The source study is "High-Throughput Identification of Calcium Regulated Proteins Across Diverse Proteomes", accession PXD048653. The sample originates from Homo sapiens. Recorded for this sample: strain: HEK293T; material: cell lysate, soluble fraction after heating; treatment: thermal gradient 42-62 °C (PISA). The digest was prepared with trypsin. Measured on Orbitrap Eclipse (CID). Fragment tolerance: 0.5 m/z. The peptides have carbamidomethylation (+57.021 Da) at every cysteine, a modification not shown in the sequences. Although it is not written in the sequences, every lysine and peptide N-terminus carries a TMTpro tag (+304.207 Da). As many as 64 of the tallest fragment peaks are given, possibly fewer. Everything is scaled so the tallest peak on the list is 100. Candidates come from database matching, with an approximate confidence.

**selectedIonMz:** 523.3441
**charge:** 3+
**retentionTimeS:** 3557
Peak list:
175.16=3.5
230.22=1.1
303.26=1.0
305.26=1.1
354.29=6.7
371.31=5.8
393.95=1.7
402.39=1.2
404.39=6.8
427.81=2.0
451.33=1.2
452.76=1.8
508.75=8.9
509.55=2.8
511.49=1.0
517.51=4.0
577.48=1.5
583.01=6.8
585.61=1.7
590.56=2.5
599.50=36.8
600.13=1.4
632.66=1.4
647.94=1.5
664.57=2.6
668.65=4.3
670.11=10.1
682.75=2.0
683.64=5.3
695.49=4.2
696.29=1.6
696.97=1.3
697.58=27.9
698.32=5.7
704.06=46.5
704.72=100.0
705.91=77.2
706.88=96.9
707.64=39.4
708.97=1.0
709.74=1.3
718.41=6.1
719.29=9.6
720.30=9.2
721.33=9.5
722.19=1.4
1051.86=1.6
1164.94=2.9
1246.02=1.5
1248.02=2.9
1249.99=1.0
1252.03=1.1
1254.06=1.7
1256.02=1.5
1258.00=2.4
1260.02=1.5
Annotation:
- y1, 175.16
- y3, 371.31
- y7, 1164.94
- y7++, 583.01
- b1, 404.39
- b3, 664.57
- b5++, 599.50
- b7++, 697.58
- y3-NH3, 354.29
- b5-H2O++, 590.56
Leading candidate: VIFTKPVR
Posterior probability: 0.90
Molecular formula: C62[13C]14H128N14[15N]4O16
Calculated monoisotopic mass: 1567.0107 Da
Cleavages seen: 4 of 7
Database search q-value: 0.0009
Taxon: Homo sapiens
Neutral mass: 1567.010 Da